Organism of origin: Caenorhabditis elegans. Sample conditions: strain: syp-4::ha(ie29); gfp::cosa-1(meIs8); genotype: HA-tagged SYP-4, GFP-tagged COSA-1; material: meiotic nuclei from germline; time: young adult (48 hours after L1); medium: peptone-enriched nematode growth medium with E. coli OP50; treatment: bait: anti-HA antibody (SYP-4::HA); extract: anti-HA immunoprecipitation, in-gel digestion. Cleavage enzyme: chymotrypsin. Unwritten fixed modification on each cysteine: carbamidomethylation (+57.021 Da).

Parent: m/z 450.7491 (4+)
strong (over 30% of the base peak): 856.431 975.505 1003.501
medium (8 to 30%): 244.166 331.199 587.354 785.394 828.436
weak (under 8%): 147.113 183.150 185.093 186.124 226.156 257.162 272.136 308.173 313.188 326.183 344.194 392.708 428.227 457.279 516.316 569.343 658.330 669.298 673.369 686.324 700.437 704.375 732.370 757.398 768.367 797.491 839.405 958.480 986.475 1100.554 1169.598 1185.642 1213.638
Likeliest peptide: RDEREVAFPIAGKSPK
Confidence: very strong, 99%
Mods: none | Formula: C79H130N24O24 | Theoretical neutral mass: 1798.9690 Da | Matched intensity: 94% | Organism: Caenorhabditis elegans | Precursor neutral mass: 1798.967 Da | Peptide ends: one end was not made by the enzyme
Fragment annotation:
  147.113 y1
  244.166 y2
  331.199 y3
  516.316 y5
  587.354 y6
  700.437 y7
  797.491 y8
  272.136 b2
  686.324 b5
  785.394 b6
  856.431 b7
  1003.501 b8
  1100.554 b9
  1213.638 b10
  226.156 y2-H2O
  313.188 y3-H2O
  569.343 y6-H2O
  669.298 b5-NH3
  768.367 b6-NH3
  839.405 b7-NH3
  986.475 b8-NH3
  658.330 a5
  757.398 a6
  828.436 a7
  975.505 a8
  1185.642 a10
  185.093 int. SP
  186.124 int. GK
  257.162 int. AGK
  344.194 int. AGKS